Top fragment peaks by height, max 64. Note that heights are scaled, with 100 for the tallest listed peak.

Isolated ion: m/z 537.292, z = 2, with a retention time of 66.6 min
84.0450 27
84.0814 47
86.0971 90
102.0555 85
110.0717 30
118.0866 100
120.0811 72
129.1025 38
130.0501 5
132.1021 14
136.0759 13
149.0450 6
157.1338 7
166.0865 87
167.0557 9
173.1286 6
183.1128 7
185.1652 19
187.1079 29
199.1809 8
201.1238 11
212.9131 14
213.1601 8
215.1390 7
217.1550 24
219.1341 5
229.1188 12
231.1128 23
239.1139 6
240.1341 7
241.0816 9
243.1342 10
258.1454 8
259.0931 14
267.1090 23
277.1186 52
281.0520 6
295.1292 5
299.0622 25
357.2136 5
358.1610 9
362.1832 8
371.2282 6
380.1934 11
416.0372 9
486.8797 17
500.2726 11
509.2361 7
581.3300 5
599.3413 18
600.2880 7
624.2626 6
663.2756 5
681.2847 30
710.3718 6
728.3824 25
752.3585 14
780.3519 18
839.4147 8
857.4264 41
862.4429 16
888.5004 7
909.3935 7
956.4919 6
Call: KEIEVEEVV [99%]
Modifications: none
Theoretical neutral mass: 1072.5652 Da
Matched intensity: 41%
Organism: Homo sapiens
Neutral mass: 1072.569 Da
Residues the ladder does not order: K1-E2
Marked peaks: 118.0866 y1; 86.0971 imm(L/I); 102.0555 imm(E); 84.0814 imm(K-NH3); 857.4264 b7; 84.0450 imm(E-H2O); 728.3824 b6; 217.1550 y2; 599.3413 b5; 500.2726 b4; 358.1610 EVE internal; 839.4147 b7-H2O; 258.1454 b2; 240.1341 b2-H2O; 371.2282 b3; 956.4919 b8; 710.3718 b6-H2O; 581.3300 b5-H2O
Likely interfering peptide: HEIEDGVEF [z=2] - 166.0865 y1; 267.1090 b2; 295.1292 y2; 380.1934 b3; 509.2361 b4; 624.2626 b5; 681.2847 b6; 780.3519 b7; 909.3935 b8

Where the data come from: This one is from Homo sapiens. The study examines how knocking out single genes of the HLA class I antigen processing and presentation machinery (B2M, TAP1, TAP2, TAPBP, IRF2, PDIA3, ERAP1, GANAB, SPPL3, CANX, CALR) in isogenic HAP1 cells changes the presented immunopeptidome compared with wild type cells. Three biological replicates per clone were immunoprecipitated for HLA-I peptides and measured by DDA and DIA, alongside shotgun proteomics. Conditions of this sample: strain: HAP1; material: cultured cells; extract: HLA class I immunopeptides (W6/32 immunoprecipitation). The peptides were not produced by a protease digestion step. Instrument: Q Exactive HF, HCD.